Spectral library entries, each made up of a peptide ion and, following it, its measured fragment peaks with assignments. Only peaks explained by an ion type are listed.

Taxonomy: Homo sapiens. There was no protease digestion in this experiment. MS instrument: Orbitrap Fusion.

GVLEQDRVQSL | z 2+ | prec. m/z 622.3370
86.095	8	imm L/I
101.071	1	imm Q
129.102	7	a2
132.102	1	y1
157.097	3	b2
215.139	1	internal LE-28
219.134	8	y2
243.134	2	internal LE
270.182	3	b3
329.182	2	y3-18
347.194	1	y3
399.224	1	b4
471.268	1	internal RVQS
602.365	4	y5
717.391	6	y6
798.412	5	b7
845.450	13	y7
897.483	6	b8
956.483	2	y8-18
957.472	2	y8-17
974.492	15	y8
1025.541	24	b9
1087.581	16	y9
1112.572	9	b10
1243.666	100	parent
Estimated probability: 99%

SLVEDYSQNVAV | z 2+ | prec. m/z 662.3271
101.071	2	imm Q
118.086	9	y1
136.075	7	imm Y
171.113	4	y2-18
173.128	18	a2
189.123	23	y2
201.123	19	b2
300.192	4	b3
330.142	4	internal SQN
344.145	4	internal VED
429.208	4	internal SQNV
544.264	8	b5
617.329	6	y6
653.328	6	parent-18^2
689.316	9	b6-18
707.326	13	b6
776.341	5	b7-18
1024.466	8	y9
1036.460	23	b9
1135.525	100	b10
1206.567	73	b11
Estimated probability: 99%